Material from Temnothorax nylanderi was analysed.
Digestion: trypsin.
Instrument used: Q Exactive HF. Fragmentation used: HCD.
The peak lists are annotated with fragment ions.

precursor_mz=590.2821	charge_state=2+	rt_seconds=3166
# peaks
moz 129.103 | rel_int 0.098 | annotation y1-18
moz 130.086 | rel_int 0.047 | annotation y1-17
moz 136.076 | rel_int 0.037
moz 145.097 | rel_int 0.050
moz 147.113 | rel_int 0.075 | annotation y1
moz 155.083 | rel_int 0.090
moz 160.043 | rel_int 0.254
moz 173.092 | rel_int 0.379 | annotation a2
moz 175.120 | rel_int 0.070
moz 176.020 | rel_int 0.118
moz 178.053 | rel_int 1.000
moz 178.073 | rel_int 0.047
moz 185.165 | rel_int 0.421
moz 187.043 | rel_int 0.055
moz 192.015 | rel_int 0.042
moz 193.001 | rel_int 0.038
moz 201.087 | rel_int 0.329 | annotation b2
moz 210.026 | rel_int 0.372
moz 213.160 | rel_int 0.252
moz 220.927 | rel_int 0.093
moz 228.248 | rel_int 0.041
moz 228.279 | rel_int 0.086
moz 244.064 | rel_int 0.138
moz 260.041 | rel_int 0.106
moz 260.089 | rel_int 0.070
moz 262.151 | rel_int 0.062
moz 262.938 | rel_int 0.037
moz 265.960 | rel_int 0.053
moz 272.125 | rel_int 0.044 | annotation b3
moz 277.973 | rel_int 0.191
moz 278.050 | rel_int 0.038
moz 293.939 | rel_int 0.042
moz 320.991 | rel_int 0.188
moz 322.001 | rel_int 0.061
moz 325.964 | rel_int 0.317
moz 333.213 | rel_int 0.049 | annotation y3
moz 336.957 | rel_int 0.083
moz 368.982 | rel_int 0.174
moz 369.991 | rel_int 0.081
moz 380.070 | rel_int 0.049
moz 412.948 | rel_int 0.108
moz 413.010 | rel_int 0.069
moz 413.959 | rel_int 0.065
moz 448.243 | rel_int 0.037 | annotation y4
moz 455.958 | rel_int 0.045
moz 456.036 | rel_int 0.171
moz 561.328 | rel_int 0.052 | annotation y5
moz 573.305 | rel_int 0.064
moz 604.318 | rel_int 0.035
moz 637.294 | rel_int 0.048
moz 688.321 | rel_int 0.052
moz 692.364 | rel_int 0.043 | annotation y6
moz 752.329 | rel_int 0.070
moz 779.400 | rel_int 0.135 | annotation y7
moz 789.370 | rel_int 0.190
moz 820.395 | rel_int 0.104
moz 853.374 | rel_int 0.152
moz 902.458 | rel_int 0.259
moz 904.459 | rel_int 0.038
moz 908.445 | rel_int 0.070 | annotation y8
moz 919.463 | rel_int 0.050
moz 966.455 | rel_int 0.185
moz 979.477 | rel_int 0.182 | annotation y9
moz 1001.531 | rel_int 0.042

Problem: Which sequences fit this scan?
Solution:
- AEAESMIDSVK [confident]

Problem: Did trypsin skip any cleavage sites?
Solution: No missed sites.

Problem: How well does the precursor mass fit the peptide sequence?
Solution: The calculated m/z is 590.2817, so the error is +0.6 ppm.

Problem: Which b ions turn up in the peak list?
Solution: b2 and b3.